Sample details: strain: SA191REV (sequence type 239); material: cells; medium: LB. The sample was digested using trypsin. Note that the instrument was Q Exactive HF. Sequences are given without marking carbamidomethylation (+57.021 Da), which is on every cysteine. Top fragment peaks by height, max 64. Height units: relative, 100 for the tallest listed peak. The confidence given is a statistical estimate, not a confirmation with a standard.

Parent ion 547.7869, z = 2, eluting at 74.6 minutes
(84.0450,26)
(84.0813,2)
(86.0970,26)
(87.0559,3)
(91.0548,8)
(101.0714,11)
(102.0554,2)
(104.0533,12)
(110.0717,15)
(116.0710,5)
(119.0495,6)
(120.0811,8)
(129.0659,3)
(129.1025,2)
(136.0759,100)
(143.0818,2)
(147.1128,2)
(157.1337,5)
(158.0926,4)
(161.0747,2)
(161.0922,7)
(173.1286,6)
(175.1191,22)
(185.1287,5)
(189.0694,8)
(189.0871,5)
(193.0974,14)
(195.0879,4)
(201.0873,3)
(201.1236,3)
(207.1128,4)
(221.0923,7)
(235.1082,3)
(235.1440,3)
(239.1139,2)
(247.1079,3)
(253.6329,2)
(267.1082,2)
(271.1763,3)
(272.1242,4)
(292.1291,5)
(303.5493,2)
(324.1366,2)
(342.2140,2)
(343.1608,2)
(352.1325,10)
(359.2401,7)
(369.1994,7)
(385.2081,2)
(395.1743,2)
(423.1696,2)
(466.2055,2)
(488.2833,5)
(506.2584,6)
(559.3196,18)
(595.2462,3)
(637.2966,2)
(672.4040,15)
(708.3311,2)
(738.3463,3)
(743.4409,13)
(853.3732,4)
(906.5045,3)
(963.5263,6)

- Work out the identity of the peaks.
  y1 +R: 175.1191
y3 +AL: 359.2401
y4 +E: 488.2833
y5 +A: 559.3196
y6 +I: 672.4040
y7 +A: 743.4409
y8 +Y: 906.5045
y9 +G: 963.5263
b2 +MG: 189.0694
b3 +Y: 352.1325
b4 +A: 423.1696
y1-NH3: 158.0926
y2-NH3: 271.1763
y3-NH3: 342.2140
a2: 161.0747
a3: 324.1366
a4: 395.1743
AI-CO internal: 157.1337
AI internal: 185.1287
GY-CO internal: 193.0974
AE internal: 201.0873
YA-CO internal: 207.1128
GY internal: 221.0923
YA internal: 235.1082
AEA internal: 272.1242
GYA internal: 292.1291
AIAE internal: 385.2081
immonium E-H2O: 84.0450
immonium L/I: 86.0970
immonium E: 102.0554
immonium M: 104.0533
immonium Y: 136.0759

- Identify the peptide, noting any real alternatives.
  MGYAIAEALR (very strong, 99%)

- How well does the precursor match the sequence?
  With a calculated m/z of 547.7868, the error comes to +0.2 ppm.

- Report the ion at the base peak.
  The signal at m/z 136.0759 corresponds to immonium Y, namely the immonium ion of tyrosine.